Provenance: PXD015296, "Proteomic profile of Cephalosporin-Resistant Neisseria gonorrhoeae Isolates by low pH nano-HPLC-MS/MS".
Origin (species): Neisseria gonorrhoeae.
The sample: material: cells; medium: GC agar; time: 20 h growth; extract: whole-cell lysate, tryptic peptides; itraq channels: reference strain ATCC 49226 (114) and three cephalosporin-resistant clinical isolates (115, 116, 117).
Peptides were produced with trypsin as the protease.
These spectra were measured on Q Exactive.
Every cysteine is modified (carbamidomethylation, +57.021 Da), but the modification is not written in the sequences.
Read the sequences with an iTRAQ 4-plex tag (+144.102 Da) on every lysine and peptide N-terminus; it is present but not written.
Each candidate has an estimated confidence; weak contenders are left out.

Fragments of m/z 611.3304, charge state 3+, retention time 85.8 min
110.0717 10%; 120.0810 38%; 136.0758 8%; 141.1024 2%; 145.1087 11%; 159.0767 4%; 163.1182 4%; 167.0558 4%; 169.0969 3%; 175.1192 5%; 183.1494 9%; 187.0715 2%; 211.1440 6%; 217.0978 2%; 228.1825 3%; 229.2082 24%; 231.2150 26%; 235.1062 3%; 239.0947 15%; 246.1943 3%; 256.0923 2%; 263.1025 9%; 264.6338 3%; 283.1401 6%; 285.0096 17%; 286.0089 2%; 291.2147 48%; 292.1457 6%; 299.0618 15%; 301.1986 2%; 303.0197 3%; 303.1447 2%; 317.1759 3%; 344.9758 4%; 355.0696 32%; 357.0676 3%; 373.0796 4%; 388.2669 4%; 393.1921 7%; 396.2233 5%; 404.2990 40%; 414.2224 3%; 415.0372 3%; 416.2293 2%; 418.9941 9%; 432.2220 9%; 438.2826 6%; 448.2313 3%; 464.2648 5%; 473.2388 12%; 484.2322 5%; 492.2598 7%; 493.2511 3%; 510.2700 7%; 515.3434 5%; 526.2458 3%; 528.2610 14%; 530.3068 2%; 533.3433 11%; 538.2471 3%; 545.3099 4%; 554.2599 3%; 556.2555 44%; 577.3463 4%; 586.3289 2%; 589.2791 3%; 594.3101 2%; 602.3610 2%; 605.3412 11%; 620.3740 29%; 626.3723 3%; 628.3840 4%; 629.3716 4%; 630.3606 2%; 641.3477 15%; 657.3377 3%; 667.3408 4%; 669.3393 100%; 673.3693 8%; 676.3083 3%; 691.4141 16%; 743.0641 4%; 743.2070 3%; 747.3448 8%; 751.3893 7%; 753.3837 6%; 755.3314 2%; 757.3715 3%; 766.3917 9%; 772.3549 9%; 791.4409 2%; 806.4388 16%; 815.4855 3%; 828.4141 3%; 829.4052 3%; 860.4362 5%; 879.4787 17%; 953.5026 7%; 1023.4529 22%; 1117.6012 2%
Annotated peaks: 120.0810 -> imm. F | 136.0758 -> imm. Y | 145.1087 -> whole tag | 159.0767 -> internal AS | 183.1494 -> internal LP-CO | 187.0715 -> internal DA | 211.1440 -> internal LP | 235.1062 -> internal FD-CO | 263.1025 -> internal FD | 291.2147 -> y1 | 292.1457 -> b1 | 393.1921 -> b2 | 404.2990 -> y2 | 473.2388 -> internal PLFD | 492.2598 -> b3-CH4SO | 528.2610 -> a3 | 533.3433 -> y3 | 538.2471 -> b3-H2O | 556.2555 -> b3 | 602.3610 -> y4-H2O | 605.3412 -> b4-CH4SO | 620.3740 -> y4 | 641.3477 -> a4 | 669.3393 -> b4 | 691.4141 -> y5 | 766.3917 -> b5 | 806.4388 -> y6 | 879.4787 -> b6 | 953.5026 -> y7
Assignment: M(+15.99)TYLPLFDASELK 99%
PTMs: oxidation on M1; Calculated monoisotopic mass: 1830.9681 Da; Explained intensity: 55%; Backbone bonds with an ion: 12 of 12; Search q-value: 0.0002; Neutral mass: 1830.969 Da